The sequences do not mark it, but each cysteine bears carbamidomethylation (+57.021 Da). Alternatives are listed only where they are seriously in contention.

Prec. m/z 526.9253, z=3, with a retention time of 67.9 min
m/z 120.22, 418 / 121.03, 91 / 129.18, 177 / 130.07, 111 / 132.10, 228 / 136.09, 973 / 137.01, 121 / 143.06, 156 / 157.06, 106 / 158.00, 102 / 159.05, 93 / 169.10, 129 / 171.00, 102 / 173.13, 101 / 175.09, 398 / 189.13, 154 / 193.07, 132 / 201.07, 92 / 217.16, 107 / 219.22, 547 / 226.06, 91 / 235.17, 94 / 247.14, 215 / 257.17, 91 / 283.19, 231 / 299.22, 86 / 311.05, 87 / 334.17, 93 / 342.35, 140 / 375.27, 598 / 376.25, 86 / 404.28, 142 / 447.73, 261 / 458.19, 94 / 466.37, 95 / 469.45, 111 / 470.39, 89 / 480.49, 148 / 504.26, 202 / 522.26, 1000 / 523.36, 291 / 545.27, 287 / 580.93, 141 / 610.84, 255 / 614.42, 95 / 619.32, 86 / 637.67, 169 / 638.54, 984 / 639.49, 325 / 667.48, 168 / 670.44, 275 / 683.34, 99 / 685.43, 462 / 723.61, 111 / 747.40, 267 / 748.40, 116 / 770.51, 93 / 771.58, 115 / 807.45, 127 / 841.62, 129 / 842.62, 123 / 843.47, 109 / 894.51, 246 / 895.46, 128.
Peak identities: 175.09 -> y1 +R, 375.27 -> y3 +TV, 522.26 -> y4 +F, 685.43 -> y5 +Y, 504.26 -> b4, 747.40 -> b7 +GAD, 894.51 -> b8 +F, 447.73 -> b8(2+), 257.17 -> y2-NH3, 120.22 -> Imm-F, 136.09 -> Imm-Y, 376.25 -> y3+i, 523.36 -> y4+i, 748.40 -> b7+i, 895.46 -> b8+i
Proposed peptides:
- M[+15.9949]DKLGADFYFTVR - 99%
Elemental formula: C72H107N17O21S
Calculated mass: 1577.7548 Da
Mass error: -0.5 ppm
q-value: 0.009
Protein: Elongation factor G (fusA, A4ZHU4)
Location: 140-152
Taxon: Mycolicibacterium smegmatis

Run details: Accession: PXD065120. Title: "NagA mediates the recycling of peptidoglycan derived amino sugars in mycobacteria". The material is from Mycolicibacterium smegmatis. Sample details: material: whole cells; medium: Middlebrook 7H9; time: mid-exponential phase (OD600 0.8); genotype: wild type. Proteolytic enzyme: trypsin. What were the spectra measured on? Orbitrap Fusion. Low-resolution MS/MS; allow 0.5 m/z on fragment masses.